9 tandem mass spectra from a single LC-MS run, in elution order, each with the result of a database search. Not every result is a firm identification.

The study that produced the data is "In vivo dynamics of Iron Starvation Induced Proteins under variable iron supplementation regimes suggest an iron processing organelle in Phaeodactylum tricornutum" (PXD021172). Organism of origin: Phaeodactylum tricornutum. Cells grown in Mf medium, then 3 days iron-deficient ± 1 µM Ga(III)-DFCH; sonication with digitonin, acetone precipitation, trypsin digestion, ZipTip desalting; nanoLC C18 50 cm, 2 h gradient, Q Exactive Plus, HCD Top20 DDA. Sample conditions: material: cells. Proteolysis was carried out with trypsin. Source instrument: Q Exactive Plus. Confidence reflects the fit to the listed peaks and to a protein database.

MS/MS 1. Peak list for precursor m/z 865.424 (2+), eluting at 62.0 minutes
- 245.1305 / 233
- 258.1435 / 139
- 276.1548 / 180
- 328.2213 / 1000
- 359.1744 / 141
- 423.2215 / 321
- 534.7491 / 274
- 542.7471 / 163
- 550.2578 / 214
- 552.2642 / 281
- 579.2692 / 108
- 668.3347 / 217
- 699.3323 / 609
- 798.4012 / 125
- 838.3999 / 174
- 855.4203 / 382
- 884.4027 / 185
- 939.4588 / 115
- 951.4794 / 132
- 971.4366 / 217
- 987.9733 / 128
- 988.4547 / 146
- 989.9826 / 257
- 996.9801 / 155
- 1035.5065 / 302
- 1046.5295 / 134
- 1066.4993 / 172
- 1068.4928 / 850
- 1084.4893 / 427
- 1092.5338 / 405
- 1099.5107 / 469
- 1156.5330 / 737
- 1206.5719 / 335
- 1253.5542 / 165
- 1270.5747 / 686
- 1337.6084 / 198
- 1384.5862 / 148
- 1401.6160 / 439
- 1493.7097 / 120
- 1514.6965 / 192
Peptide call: TIIMNGPM[Oxidation]GVFEFEK picked at isotope +1 (95%); else TIIMNGP[Oxidation]MGVFEFEK picked at isotope +1 (5%)
Share of listed intensity explained: 67%
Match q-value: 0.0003
Explained peaks (top candidate): int. IM 245.13, y2-H2O 258.14, y2 276.15, b3 328.22, int. IMN 359.17, y3 423.22, y9^2+ 550.26, y4 552.26, y5 699.33, y6 798.40, y7-NH3 838.40, y7 855.42, y9-CH4SO 1035.51, y10-CH4SO 1092.53, y9 1099.51, y10 1156.53, y11-CH4SO 1206.57, y11-NH3 1253.55, y11 1270.57, y12-CH4SO 1337.61, y12-NH3 1384.59, y12 1401.62, y13 1514.70

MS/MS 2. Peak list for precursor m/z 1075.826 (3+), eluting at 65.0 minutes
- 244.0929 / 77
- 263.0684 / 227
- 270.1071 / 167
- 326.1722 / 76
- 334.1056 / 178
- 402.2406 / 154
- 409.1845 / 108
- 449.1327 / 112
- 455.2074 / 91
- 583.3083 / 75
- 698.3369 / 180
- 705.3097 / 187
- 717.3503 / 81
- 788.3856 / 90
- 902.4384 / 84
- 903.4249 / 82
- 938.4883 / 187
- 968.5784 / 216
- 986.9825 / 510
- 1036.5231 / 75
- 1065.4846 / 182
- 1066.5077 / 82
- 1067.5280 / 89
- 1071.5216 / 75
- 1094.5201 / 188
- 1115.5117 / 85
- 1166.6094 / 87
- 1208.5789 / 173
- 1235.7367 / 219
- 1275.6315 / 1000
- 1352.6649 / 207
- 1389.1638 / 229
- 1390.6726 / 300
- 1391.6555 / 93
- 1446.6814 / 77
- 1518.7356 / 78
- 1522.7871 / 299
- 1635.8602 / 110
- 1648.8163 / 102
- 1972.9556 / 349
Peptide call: DAM[Oxidation]DPTYVEDVPIDEKDPLYNAAEDLNR picked at isotope +1 (90%)
Share of listed intensity explained: 59%
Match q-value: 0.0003
Explained peaks: int. M[Oxidation]D 263.07, b3-CH4SO 270.11, int. PID 326.17, b3 334.11, y3 402.24, b4 449.13, int. PIDEK 583.31, int. PIDEKD 698.34, int. PTYVED 705.31, y6 717.35, y7 788.39, y8 902.44, y17^2+ 986.98, y18^2+ 1036.52, y9 1065.48, y11 1275.63, y12 1390.67, y13 1518.74, y17 1972.96

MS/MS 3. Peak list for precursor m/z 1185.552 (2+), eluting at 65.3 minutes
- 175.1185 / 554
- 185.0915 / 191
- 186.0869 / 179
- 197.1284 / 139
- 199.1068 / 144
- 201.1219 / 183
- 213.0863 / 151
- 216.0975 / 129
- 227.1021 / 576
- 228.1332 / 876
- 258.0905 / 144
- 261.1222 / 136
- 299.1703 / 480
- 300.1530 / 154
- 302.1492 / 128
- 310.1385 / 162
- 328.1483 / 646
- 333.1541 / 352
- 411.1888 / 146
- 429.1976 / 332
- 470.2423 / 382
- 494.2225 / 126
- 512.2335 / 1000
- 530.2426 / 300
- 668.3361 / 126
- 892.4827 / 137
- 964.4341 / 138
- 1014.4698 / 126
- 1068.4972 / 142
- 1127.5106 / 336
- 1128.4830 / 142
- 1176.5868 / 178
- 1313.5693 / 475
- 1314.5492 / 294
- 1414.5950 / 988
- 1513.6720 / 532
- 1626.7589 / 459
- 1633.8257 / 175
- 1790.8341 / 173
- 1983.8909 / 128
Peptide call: LADSPC[Carbamidomethyl]VLVTGEYGWTANMER picked at isotope +1 (90%)
Share of listed intensity explained: 33%
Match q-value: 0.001
Explained peaks: y1 175.12, b3 300.15, int. PC[Carbamidomethyl]VL 470.24, y8 964.43, y9 1127.51, y11 1313.57, y12 1414.60, y13 1513.67, y14 1626.76

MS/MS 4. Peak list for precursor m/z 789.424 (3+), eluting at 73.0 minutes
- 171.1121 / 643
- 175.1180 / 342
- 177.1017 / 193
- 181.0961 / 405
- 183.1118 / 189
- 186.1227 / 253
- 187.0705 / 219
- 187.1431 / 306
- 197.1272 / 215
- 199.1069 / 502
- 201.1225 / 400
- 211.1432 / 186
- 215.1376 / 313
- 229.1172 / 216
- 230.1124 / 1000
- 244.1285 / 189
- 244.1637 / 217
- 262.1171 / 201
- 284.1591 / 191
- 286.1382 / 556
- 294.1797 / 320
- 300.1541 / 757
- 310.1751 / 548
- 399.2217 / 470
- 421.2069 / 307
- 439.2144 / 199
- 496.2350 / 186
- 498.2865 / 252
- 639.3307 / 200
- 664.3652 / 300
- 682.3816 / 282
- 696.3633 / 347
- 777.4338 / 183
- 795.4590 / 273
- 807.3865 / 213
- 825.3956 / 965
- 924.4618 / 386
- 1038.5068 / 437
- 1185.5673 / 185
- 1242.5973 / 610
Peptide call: LGEVVTTIPTIGFNVE[Carbamidomethyl]TVEYK (70%)
Explained peaks: b2 171.11, int. PT-H2O 181.10, int. VT-H2O 183.11, int. GE 187.07, int. TI-CO 187.14, int. TI-H2O 197.13, int. PT 199.11, int. VT 201.12, int. IP 211.14, int. TI 215.14, int. EV 229.12, int. FN 262.12, int. VE[Carbamidomethyl] 286.14, b3 300.15, y2 310.18, b4 399.22, y3-H2O 421.21, y3 439.21, b5 498.29, y5 639.33, b8-H2O 795.46, y6-H2O 807.39, y6 825.40, y7 924.46, y8 1038.51, y9 1185.57, y10 1242.60

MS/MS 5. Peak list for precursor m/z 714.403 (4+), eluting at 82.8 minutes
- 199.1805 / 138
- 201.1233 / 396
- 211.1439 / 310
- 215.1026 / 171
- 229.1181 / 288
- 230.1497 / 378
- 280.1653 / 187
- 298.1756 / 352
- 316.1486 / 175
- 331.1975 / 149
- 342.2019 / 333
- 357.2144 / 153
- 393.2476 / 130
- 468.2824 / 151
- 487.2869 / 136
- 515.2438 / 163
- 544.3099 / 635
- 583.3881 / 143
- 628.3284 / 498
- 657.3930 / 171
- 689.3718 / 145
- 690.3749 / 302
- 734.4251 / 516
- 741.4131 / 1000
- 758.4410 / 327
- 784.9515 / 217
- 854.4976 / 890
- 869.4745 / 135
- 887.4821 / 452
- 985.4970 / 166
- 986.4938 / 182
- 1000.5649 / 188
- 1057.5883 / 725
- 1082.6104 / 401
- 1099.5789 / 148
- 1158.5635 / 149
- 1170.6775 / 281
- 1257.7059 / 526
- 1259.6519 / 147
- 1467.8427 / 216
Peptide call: GDVKDILLLDVTPLSLGIE[Carbamidomethyl]TLGGVMTK (20%); else GDVKDILLLDVTPLSLGIETLGGVM[Carbamidomethyl]TK (10%)
Explained peaks (top candidate): y2-H2O 230.15, int. VTP-H2O 280.17, int. VTP 298.18, int. DVT 316.15, int. DIL 342.20, int. KDI 357.21, int. PLSLG 468.28, b5 515.24, b6 628.33, b7 741.41, b8 854.50, y20^2+ 1057.59, b10 1082.61, y22^2+ 1170.68

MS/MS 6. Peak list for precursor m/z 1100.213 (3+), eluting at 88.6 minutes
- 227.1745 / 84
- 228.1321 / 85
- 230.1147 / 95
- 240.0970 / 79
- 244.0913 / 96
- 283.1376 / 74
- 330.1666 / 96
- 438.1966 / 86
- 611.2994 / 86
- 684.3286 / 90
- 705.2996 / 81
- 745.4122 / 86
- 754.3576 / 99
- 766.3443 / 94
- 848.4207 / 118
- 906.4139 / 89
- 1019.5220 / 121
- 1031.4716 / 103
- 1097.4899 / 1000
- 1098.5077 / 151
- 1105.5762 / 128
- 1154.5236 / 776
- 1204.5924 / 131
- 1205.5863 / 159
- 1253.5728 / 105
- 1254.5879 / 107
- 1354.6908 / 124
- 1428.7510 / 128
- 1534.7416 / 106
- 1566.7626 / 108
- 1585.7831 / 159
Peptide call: no peptide assigned

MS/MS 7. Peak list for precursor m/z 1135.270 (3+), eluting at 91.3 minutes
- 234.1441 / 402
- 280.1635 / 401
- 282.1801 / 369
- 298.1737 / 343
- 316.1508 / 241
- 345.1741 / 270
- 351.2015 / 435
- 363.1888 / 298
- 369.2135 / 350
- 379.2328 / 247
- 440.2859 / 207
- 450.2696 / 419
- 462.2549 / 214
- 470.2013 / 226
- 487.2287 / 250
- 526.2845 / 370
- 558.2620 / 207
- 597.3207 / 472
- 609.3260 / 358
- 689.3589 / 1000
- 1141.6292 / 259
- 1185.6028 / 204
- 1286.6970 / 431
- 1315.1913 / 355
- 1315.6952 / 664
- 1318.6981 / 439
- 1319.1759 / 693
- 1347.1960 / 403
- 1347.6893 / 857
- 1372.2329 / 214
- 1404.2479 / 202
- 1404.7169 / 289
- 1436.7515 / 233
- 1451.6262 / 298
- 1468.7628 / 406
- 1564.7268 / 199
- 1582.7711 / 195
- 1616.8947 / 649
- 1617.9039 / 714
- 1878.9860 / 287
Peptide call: APLSVELGPGIM[Oxidation]ETIFDGIQRPLETIFVESK picked at isotope +1 (50%); else APLSVELGP[Oxidation]GIMETIFDGIQRPLETIFVESK picked at isotope +1 (35%)
Explained peaks (top candidate): y2 234.14, int. PLS-H2O 280.16, b3 282.18, int. PLS 298.17, int. SVE 316.15, y3-H2O 345.17, b4-H2O 351.20, y3 363.19, b4 369.21, b5-H2O 450.27, y4 462.25, int. PLSVE 526.28, b6 597.32, y5 609.33, y24-CH4SO^2+ 1315.19, y24-CH4SO^2+ iso1 1315.70, y23^2+ 1318.70, y24^2+ 1347.20, y24^2+ iso1 1347.69, y14 1616.89, y14 iso1 1617.90, y16 1878.99

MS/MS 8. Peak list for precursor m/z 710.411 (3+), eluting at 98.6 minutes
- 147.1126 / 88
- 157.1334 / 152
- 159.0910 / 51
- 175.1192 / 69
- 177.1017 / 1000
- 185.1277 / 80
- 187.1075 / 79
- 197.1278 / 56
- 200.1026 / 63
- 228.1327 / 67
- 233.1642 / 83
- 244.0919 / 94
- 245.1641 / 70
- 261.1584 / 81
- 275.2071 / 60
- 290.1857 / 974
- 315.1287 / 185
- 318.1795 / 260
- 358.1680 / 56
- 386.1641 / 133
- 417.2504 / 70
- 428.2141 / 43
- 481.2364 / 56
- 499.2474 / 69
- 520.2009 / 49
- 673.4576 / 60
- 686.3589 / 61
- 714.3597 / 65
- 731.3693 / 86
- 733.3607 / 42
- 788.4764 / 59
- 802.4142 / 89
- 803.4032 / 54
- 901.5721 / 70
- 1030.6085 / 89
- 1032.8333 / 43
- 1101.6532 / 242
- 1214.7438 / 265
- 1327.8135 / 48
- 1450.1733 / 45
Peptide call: [Carbamidomethyl]-FLVADGAAILAELDTALLKK (75%)
Explained peaks: y1 147.11, int. AI-CO 157.13, a1 177.10, int. AI 185.13, int. GAA 200.10, int. ADG 244.09, y2 275.21, a2 290.19, int. ADGA 315.13, b2 318.18, b3 417.25, y6 673.46, b7 731.37, y7 788.48, b8 802.41, y8 901.57, y9 1030.61, y10 1101.65, y11 1214.74, y12 1327.81

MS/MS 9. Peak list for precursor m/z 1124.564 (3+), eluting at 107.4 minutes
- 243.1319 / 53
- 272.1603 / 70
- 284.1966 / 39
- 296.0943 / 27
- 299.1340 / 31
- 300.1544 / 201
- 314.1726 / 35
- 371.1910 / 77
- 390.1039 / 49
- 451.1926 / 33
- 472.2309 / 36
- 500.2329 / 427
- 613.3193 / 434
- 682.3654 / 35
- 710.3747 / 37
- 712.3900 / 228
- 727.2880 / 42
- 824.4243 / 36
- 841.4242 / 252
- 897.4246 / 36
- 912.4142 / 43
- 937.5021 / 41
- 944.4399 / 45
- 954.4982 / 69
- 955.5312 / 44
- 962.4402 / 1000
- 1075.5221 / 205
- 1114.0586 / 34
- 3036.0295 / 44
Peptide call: [Carbamidomethyl]-IEAELVEIC[Carbamidomethyl]NDILGIIEDSLIPNSTSEEAK (40%)
Explained peaks: int. EL 243.13, a2 272.16, int. ILG 284.20, int. PNS 299.13, b2 300.15, int. AEL 314.17, b3 371.19, int. C[Carbamidomethyl]ND 390.10, b4 500.23, b5 613.32, b6 712.39, b7 841.42, y9 962.44, y10 1075.52